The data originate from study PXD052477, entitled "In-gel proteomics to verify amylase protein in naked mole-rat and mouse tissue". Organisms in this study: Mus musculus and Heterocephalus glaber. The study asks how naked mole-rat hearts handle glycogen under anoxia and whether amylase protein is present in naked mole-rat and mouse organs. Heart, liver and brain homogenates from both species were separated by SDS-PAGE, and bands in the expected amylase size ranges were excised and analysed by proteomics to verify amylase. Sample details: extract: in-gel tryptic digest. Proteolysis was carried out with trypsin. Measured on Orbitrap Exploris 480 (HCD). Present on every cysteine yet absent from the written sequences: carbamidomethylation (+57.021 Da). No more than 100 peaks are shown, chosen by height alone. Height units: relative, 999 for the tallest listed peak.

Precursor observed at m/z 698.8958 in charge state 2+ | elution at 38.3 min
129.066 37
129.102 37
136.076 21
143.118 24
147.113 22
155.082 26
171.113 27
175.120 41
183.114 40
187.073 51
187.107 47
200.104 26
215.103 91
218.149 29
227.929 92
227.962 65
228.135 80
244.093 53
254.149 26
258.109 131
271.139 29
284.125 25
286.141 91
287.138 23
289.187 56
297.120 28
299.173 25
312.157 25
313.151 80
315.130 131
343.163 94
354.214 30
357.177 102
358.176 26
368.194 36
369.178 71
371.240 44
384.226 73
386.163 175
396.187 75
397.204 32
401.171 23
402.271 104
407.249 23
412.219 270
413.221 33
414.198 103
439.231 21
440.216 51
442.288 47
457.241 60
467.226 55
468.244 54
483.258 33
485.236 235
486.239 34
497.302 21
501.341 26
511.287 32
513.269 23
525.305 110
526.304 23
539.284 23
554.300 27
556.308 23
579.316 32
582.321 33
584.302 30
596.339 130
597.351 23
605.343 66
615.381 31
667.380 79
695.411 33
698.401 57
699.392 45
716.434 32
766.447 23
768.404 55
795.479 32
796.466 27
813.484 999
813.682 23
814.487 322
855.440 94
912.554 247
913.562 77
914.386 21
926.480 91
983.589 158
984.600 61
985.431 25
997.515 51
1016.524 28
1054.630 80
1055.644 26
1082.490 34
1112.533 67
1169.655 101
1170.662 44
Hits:
  GAVDAAVPTNVIAAK, very strong, 99%
Chemical formula: C61H105N17O20
Monoisotopic mass: 1395.7722 Da
Matched intensity: 65%
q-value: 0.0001
Species: Heterocephalus glaber
Peaks accounted for:
129.066: b2
129.102: y1-H2O
143.118: int AV-CO
147.113: y1
171.113: int AV
187.073: int DA
187.107: int VD-CO
215.103: int VD
218.149: y2
228.135: b3
258.109: int DAA
286.141: int AVD
289.187: y3
313.151: int PTN
343.163: b4
357.177: int AVDA
396.187: b5-H2O
402.271: y4
407.249: y8²⁺
412.219: int VPTN
413.221: int VPTN+i
414.198: b5
457.241: a6
467.226: b6-H2O
485.236: b6
486.239: b6+i
501.341: y5
525.305: int PTNVI
526.304: int PTNVI+i
556.308: a7
584.302: b7
596.339: int PTNVIA
615.381: y6
716.434: y7
795.479: y8-H2O
796.466: y8-NH3
813.484: y8
814.487: y8+i
912.554: y9
913.562: y9+i
983.589: y10
984.600: y10+i
1054.630: y11
1169.655: y12
1170.662: y12+i